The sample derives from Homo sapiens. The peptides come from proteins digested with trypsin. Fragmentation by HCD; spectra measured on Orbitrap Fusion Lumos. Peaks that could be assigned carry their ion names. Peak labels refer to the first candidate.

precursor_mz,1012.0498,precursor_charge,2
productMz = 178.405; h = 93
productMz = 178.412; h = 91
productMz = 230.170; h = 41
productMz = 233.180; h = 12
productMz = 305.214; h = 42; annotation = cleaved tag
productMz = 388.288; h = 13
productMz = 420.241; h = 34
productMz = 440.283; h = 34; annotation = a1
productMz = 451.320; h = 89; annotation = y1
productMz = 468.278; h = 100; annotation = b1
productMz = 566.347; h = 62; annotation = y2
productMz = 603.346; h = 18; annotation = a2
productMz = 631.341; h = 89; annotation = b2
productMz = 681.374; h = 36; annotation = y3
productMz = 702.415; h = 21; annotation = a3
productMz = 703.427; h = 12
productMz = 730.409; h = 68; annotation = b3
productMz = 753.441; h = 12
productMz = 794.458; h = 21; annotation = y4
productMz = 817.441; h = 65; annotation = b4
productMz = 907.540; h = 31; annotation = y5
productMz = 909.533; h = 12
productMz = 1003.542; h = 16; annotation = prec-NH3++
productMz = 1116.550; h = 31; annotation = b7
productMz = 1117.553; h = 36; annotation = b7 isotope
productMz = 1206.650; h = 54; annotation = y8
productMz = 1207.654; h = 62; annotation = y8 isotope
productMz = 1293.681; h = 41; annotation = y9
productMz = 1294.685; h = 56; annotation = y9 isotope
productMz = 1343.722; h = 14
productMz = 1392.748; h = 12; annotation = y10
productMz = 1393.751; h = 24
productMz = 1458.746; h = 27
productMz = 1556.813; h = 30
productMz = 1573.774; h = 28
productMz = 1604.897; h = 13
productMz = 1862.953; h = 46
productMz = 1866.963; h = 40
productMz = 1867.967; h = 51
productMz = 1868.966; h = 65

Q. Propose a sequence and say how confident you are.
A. [+304.2071]-YYVSPSDLLDDK[+304.2071] (99%)

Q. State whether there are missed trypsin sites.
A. Missed cleavages: none.

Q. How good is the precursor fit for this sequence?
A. The theoretical value, m/z 1012.0476, yields a relative error of +2.2 ppm.

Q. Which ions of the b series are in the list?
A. b1, b2, b3, b4 and b7.